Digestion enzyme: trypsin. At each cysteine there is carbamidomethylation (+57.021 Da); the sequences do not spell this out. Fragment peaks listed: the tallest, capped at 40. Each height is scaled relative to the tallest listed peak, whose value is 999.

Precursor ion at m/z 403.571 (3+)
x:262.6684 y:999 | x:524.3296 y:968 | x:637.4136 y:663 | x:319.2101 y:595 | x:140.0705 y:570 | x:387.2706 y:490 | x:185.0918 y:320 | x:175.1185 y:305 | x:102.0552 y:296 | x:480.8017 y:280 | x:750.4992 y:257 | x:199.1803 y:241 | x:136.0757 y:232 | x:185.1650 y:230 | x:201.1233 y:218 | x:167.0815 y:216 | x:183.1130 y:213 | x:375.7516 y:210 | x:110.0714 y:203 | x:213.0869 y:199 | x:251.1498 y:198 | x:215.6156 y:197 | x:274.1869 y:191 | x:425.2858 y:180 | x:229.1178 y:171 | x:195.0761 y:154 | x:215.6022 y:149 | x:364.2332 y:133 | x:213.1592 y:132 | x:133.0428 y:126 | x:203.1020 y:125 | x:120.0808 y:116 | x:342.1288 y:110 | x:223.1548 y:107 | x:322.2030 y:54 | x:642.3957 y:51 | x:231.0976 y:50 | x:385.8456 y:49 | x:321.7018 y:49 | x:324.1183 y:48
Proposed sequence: ETEVILHIVR
Chance of being right: 99%
PTMs: none | Formula: C54H93N15O16 | Theoretical neutral mass: 1207.6925 Da | Matched intensity: 72% | Bonds covered: 8 of 9 | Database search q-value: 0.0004 | Observed mass: 1207.691 Da
Peak annotations:
- a1, 102.0552
- imm(H), 110.0714
- y1, 175.1185
- internal-VI-CO, 185.1650
- internal-EV-CO, 201.1233
- a2, 203.1020
- b2-H2O, 213.0869
- internal-VI, 213.1592
- internal-LH-CO, 223.1548
- internal-EV, 229.1178
- b2, 231.0976
- internal-LH, 251.1498
- y4(2+), 262.6684
- y2, 274.1869
- y5(2+), 319.2101
- b3-H2O, 342.1288
- internal-ILH, 364.2332
- y6(2+), 375.7516
- y3, 387.2706
- y7(2+), 425.2858
- y8-H2O(2+), 480.8017
- y4, 524.3296
- y5, 637.4136
- y6, 750.4992